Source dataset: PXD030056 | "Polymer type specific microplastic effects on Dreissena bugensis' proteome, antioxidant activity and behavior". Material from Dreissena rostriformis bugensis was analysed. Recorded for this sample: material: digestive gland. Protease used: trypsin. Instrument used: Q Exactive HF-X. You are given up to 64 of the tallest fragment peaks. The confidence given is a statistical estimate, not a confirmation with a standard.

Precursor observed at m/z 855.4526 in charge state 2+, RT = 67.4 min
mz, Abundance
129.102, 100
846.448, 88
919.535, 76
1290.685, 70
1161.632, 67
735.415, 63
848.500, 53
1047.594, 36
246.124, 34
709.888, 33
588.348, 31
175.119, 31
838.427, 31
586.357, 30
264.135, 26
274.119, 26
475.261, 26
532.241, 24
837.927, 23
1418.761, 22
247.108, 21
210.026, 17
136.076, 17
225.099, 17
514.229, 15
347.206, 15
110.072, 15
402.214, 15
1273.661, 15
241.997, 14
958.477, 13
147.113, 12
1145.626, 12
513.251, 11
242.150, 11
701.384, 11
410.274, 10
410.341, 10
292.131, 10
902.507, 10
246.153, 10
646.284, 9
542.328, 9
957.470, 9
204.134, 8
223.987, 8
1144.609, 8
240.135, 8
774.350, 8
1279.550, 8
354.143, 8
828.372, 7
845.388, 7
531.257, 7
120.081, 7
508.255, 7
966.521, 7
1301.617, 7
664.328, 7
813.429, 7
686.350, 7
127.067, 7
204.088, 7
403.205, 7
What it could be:
1. QYKENQAIFLQTAR | 99%
Modifications: none | Calculated monoisotopic mass: 1708.8897 Da | Bonds covered: 12 of 13 | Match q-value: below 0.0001 | From protein: E2 ubiquitin-conjugating enzyme (DPMN_115969, A0A9D4QT42) | Location: 133-146 | Measured neutral mass: 1708.891 Da
Peak annotations:
ion	m/z
Imm-F	120.081
Imm-Y	136.076
y1+	175.119
internal-LQ	242.150
y2+	246.153
a2+	264.135
b2-H2O+	274.119
b2+	292.131
y3+	347.206
b3-H2O+	402.214
b3-NH3+	403.205
y4+	475.261
b4-H2O+	531.257
b4-NH3+	532.241
y5+	588.348
b5-NH3+	646.284
y12-NH3++	701.384
y12++	709.888
y6+	735.415
b6-NH3+	774.350
b7-NH3+	845.388
parent-H2O++	846.448
y7+	848.500
y8-NH3+	902.507
y8+	919.535
b8-H2O+	957.470
b8-NH3+	958.477
y9+	1047.594
y10-NH3+	1144.609
y10+	1161.632
y11-NH3+	1273.661
y11+	1290.685
y12+	1418.761